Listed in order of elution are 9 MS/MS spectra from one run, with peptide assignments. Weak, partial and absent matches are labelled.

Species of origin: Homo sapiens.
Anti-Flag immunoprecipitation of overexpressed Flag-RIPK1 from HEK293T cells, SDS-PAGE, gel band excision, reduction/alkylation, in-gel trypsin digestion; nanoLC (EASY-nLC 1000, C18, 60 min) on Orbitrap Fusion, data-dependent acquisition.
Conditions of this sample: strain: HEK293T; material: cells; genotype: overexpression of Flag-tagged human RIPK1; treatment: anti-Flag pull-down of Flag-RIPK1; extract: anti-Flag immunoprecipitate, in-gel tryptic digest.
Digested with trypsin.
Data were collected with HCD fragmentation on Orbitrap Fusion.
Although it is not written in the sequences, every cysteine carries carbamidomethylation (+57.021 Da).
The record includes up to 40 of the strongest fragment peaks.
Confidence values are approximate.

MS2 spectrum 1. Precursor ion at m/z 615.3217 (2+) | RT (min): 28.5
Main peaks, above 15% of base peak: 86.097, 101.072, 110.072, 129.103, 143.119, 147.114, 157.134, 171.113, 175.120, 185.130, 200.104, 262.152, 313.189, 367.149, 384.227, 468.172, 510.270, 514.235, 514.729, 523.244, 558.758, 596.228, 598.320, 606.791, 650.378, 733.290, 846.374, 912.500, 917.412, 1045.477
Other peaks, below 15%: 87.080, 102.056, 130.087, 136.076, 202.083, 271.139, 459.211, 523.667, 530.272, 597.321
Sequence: AVM(+15.99)SNLSAHGVK, probability 0.90
Precursor mass error: +4.4 ppm | Protein: Stalled ribosome sensor GCN1 (GCN1, Q92616)
Identified fragments: L/I immonium (86.097), H immonium (110.072), y1-H2O (129.103), y1-NH3 (130.087), a2 (143.119), y1 (147.114), b2 (171.113), y10²⁺ (530.272), y6 (598.320), y9 (912.500)

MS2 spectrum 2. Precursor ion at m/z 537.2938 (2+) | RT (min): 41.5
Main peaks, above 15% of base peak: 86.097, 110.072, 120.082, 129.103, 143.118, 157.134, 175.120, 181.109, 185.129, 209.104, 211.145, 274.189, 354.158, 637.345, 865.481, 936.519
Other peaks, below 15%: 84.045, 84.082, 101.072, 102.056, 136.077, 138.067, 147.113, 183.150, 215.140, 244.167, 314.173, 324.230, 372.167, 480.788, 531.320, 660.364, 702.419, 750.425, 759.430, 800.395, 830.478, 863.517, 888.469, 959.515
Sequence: HAYSILDVR, probability 0.99
Precursor mass error: +6.1 ppm | Protein: Calpain-15 (CAPN15, O75808)
Identified fragments: L/I immonium (86.097), H immonium (110.072), Y immonium (136.077), y1 (175.120), a2 (181.109), b2 (209.104), y2 (274.189), b3-H2O (354.158), b3 (372.167), y6 (702.419), b7 (800.395), y7 (865.481), y8 (936.519)

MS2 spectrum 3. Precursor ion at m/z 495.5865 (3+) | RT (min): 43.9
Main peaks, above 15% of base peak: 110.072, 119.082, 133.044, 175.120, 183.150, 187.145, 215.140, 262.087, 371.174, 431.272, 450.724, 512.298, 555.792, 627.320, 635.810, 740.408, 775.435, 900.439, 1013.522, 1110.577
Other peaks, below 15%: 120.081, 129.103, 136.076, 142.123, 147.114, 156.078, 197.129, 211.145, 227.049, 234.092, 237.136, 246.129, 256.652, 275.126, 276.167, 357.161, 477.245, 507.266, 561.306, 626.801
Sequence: ITCPICIDSHIR, probability 0.99
Precursor mass error: +6.8 ppm | Protein: E3 ubiquitin-protein ligase MIB2 (MIB2, Q96AX9)
Identified fragments: H immonium (110.072), C(cam) immonium (133.044), y1 (175.120), int PI-CO (183.150), a2 (187.145), b2-H2O (197.129), int PI (211.145), b2 (215.140), int TC-CO (234.092), y4²⁺ (256.652), int TC (262.087), b3-H2O (357.161), int CPI (371.174), y7²⁺ (450.724), y8²⁺ (507.266), y4 (512.298), y9²⁺ (555.792), y10-H2O²⁺ (626.801), y5 (627.320), y10²⁺ (635.810), y6 (740.408), y7 (900.439), y8 (1013.522), y9 (1110.577)

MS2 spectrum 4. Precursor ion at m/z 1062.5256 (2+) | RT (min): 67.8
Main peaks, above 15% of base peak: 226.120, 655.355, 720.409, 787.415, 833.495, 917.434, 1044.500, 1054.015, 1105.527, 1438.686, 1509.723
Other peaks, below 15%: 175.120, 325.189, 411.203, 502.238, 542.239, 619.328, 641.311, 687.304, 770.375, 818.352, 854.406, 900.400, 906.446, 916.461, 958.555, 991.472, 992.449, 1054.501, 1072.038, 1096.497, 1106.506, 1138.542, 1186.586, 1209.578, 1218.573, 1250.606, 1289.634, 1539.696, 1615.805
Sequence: LAEMGLATQAFHYCEAIAK, probability 0.90
Precursor mass error: +8.8 ppm | Protein: Protein transport protein Sec16A (SEC16A, O15027)
Identified fragments: b5 (502.238), y7 (854.406), y8 (991.472), precursor-NH3²⁺ (1054.015), y9 (1138.542), y10 (1209.578), y12 (1438.686), y13 (1509.723)

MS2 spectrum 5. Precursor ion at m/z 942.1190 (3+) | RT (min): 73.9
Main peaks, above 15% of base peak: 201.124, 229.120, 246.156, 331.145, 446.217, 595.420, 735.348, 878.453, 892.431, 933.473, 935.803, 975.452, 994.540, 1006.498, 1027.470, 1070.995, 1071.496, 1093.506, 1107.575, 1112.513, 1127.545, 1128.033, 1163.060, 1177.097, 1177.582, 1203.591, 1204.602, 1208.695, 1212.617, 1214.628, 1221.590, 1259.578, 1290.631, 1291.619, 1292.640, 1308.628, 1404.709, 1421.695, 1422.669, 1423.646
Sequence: EELQALSGQFDAIYFHPSTFHCAR, probability 0.90
Precursor mass error: +9.8 ppm | Protein: Polyamine deacetylase HDAC10 (HDAC10, Q969S8)
Identified fragments: y2 (246.156), y8 (975.452), y17²⁺ (1027.470), y18²⁺ (1070.995), y18²⁺ M+1 (1071.496), y9 (1112.513), y19²⁺ (1127.545), y20²⁺ (1163.060), y10 (1259.578), y11 (1422.669)

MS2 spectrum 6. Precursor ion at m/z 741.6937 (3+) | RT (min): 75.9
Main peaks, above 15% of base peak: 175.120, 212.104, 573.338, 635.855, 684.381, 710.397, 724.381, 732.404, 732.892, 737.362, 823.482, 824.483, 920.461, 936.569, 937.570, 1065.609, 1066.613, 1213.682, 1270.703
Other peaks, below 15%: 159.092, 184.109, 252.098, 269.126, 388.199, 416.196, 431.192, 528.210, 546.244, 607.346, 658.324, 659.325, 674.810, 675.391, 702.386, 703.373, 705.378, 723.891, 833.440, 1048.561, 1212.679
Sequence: LSWDFTPGPSSGASQCTGVLR, probability 0.90
Precursor mass error: +7.5 ppm | Protein: Protein KHNYN (KHNYN, O15037)
Identified fragments: W immonium (159.092), y1 (175.120), y6 (705.378), y15²⁺ (737.362), y7 (833.440), y8 (920.461)
Probable co-eluting peptide: NPGFEIIHGLLDR [z=2] - b2 (212.104), b3 (269.126), b4 (416.196), y5 (573.338), b6 (658.324), y6 (710.397), y7 (823.482), y8 (936.569), y9 (1065.609), y10 (1212.679)

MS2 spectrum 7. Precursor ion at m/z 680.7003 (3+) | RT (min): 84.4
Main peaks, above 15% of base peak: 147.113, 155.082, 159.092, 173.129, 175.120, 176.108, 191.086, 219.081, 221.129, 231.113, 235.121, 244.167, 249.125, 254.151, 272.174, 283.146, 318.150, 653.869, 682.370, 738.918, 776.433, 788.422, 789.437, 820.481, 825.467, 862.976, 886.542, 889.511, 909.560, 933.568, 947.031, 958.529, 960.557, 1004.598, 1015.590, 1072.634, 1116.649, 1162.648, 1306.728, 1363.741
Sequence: LGEWQLNLQGINESTIPK, probability 0.60
Identified fragments: y1 (147.113), W immonium (159.092), y2 (244.167), y7 (788.422), y9 (958.529)

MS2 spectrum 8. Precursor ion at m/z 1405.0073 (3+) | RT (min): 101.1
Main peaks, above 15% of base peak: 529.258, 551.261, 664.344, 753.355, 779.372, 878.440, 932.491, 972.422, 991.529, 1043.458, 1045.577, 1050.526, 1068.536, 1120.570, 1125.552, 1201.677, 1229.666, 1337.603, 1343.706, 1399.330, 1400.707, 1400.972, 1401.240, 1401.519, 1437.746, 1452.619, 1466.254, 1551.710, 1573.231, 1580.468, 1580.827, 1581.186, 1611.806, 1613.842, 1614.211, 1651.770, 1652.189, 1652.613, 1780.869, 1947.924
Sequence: ESVNSHVTTLGPQNFPANDKEPWLVDFFAPWCPPCR, probability 0.90
Precursor mass error: +9.0 ppm | Protein: DnaJ homolog subfamily C member 10 (DNAJC10, Q8IXB1)
Identified fragments: y4 (529.258), b7 (753.355), y7 (972.422), y8 (1043.458), b10-H2O (1050.526), b10 (1068.536), b11 (1125.552), y10 (1337.603), precursor-NH3³⁺ (1399.330), y11 (1452.619), y12 (1551.710), y26²⁺ (1573.231), b15 (1611.806), y15 (1947.924)

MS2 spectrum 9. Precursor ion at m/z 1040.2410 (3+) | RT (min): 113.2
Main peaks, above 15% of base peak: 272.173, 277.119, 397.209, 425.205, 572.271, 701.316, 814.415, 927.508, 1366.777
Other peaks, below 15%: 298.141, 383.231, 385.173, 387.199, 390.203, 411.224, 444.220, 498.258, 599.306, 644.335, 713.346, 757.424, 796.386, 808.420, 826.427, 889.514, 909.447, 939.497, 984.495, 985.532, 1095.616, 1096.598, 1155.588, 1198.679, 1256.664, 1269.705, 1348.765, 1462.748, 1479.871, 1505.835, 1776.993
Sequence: (-17.03)-QEAIFELLGGITSPAEIPAGTILGLTVGDPR, probability 0.90
Precursor mass error: +13.3 ppm | Protein: Ribonucleases P/MRP protein subunit POP1 (POP1, Q99575)
Identified fragments: y2 (272.173), int FE (277.119), int PAE (298.141), int SPAE (385.173), y3 (387.199), int IFE (390.203), a4 (397.209), int PAEI (411.224), b4 (425.205), y4 (444.220), b5 (572.271), y6 (644.335), b6 (701.316), y7 (757.424), b7-H2O (796.386), y9 (927.508), b9 (984.495), y23²⁺ (1096.598), y12 (1198.679), y13 (1269.705), y14-H2O (1348.765), y14 (1366.777), y15 (1479.871), y18 (1776.993)